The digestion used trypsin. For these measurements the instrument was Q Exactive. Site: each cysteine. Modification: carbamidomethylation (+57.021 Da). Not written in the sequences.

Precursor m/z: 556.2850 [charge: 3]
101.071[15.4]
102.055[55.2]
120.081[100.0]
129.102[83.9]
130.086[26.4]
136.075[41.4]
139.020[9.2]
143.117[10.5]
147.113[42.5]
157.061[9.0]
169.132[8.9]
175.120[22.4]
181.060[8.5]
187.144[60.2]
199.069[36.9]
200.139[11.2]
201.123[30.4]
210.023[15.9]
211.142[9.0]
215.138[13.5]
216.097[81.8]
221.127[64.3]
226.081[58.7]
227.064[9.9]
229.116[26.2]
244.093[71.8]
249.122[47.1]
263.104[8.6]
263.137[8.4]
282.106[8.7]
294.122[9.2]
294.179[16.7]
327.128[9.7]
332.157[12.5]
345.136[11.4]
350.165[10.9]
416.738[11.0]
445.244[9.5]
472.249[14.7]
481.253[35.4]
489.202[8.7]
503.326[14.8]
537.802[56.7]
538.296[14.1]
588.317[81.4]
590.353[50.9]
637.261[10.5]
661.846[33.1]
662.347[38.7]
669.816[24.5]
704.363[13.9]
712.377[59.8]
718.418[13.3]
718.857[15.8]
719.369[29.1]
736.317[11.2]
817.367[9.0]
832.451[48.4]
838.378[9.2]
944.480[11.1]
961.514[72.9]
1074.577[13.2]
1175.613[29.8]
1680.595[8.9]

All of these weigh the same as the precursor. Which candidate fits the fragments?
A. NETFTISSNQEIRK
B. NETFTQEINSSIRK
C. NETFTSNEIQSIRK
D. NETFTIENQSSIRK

The answer is D.

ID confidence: 99%
Identified fragments: Imm-Q (101.071); Imm-E (102.055); Imm-F (120.081); y1-H2O (129.102); y1-NH3 (130.086); y1 (147.113); internal TI-CO (187.144); y3-NH3++ (200.139); internal SI (201.123); internal TI (215.138); a2 (216.097); internal TF-CO (221.127); b2-H2O (226.081); b2-NH3 (227.064); b2 (244.093); internal TF (249.122); b3-H2O (327.128); b3 (345.136); y7++ (416.738); y8-H2O++ (472.249); y8++ (481.253); y4 (503.326); y9++ (537.802); y10++ (588.317); y5 (590.353); y11++ (661.846); y11++ isotope (662.347); y12++ (712.377); y6 (718.418); b7-H2O (817.367); y7 (832.451); y8-NH3 (944.480); y8 (961.514); y9 (1074.577); y10 (1175.613)